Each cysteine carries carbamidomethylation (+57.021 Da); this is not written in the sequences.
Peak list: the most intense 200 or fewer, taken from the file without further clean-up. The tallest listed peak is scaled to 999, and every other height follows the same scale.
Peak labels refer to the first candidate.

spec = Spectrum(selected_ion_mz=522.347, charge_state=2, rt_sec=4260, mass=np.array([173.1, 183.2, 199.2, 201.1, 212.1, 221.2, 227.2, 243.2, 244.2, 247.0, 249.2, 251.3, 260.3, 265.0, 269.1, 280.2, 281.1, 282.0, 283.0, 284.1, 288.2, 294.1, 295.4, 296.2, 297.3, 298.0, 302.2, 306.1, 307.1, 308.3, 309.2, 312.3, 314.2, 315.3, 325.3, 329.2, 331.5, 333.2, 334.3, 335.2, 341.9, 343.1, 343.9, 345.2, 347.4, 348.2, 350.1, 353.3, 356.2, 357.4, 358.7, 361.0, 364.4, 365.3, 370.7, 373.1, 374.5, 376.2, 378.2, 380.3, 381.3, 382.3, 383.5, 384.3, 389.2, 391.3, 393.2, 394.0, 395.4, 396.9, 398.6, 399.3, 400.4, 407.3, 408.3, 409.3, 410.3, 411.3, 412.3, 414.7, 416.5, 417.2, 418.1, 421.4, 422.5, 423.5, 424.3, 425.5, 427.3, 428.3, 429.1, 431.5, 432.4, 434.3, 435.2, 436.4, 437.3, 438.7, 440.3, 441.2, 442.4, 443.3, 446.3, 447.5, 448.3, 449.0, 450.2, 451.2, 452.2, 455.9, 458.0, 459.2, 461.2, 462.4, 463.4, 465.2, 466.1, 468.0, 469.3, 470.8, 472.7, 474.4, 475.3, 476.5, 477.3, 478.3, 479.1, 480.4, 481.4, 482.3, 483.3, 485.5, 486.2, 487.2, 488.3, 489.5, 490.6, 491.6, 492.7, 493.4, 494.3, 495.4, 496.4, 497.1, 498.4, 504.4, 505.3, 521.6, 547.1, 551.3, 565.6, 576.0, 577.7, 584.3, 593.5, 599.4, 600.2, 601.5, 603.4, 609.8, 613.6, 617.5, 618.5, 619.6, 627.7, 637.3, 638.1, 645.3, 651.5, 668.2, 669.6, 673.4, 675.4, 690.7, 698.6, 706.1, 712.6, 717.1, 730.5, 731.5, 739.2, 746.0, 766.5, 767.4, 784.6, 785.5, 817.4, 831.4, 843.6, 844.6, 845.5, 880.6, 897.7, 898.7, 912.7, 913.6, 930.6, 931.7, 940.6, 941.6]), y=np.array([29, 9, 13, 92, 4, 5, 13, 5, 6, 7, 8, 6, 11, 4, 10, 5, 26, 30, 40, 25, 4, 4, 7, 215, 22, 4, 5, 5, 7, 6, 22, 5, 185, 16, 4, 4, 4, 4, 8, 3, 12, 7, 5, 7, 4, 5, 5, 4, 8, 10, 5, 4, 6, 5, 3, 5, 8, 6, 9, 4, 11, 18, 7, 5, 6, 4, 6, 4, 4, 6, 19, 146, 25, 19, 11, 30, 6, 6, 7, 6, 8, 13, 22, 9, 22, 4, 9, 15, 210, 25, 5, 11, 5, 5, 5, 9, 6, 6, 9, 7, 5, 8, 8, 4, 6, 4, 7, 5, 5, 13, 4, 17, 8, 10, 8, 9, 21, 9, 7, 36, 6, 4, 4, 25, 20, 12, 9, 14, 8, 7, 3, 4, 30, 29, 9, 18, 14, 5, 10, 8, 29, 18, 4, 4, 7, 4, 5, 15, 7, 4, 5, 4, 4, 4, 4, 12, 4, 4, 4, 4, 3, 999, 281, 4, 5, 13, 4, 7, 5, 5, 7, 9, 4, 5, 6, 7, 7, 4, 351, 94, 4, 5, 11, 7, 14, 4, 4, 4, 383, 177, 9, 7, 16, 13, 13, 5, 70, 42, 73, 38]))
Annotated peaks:
ion	m/z
y5	617.5
y7	843.6
y6	730.5
y5 iso1	618.5
b3-H2O	296.2
b4	427.3
b3	314.2
y7 iso1	844.6
a4	399.3
y6 iso1	731.5
b2	201.1
y8	930.6
y8 iso1	931.7
b4-H2O	409.3
a2	173.1
b4 iso1	428.3
y5^2	309.2
y7^2	422.5
b4-H2O iso1	410.3
Top candidate: LSLLPLFIK
Reliability: confident
Runners-up: -
Modifications: none
Elemental formula: C53H90N10O11
Intensity explained: 67%
Backbone bonds with an ion: 4 of 8
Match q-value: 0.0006
Neutral mass: 1042.679 Da

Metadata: Origin (species): Trypanosoma cruzi Dm28c. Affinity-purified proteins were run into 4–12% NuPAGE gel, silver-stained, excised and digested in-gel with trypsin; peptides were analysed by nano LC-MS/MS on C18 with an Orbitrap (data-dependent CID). Sample details: strain: Dm28c; treatment: pull-down bait TcSub2. For digestion, trypsin was used. The data come from LTQ Orbitrap XL ETD. Low-resolution MS/MS; allow 0.5 m/z on fragment masses.